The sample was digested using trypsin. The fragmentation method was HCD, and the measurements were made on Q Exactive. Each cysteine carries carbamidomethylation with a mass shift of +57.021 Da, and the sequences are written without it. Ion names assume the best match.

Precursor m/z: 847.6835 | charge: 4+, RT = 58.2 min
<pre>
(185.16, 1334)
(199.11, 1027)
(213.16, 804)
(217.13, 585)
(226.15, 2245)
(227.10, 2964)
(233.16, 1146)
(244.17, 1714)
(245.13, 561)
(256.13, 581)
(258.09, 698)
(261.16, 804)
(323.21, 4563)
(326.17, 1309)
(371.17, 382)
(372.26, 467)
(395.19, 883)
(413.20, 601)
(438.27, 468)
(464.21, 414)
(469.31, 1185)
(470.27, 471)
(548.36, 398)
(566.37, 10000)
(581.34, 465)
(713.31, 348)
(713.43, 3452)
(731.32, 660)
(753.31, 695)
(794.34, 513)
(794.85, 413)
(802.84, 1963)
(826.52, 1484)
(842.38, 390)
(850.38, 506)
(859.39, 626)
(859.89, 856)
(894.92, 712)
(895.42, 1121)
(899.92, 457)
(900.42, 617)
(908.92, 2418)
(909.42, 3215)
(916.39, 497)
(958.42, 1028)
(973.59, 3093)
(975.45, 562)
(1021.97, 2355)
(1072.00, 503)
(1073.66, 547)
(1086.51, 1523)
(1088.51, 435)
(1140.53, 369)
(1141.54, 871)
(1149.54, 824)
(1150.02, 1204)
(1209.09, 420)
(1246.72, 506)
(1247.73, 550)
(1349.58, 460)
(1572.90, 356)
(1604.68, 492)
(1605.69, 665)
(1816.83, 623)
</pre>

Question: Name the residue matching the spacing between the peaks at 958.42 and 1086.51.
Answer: The gap is 128.09, which matches lysine (K), residue mass 128.09.

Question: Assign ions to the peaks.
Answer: y2 +PK 244.17, y3 +K 372.26, y4 +P 469.31, y5 +P 566.37, y6 +F 713.43, y7 +I 826.52, y8 +F 973.59, y11 +SSV 1246.72, b2 +IV 213.16, b5 +PRD 581.34, b8 +CGC 958.42, b9 +K 1086.51, b10 3+ +P 395.19, b14 2+ 859.39, b15 +V 1816.83, b15 2+ 908.92, b17 2+ +PE 1021.97, y2-H2O 226.15, b14-H2O 2+ 850.38, b15-H2O 2+ 899.92, b20-H2O 2+ 1149.54, b20-NH3 2+ 1150.02, a2 185.16, int(PE-CO) 199.11, int(FP-CO) 217.13, int(PE) 227.10, int(FI-CO) 233.16, int(FP) 245.13, int(PC) 258.09, int(FI) 261.16, int(PPK) 323.21, int(VPE) 326.17, int(PCI) 371.17, int(PEVS) 413.20, int(FPPK) 470.27, b14 2+ 13C 859.89, b15-H2O 2+ 13C 900.42, b15 2+ 13C 909.42, y11 13C 1247.73

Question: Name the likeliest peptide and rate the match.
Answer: IVPRDCGCKPCICTVPEVSSVFIFPPKPK 99%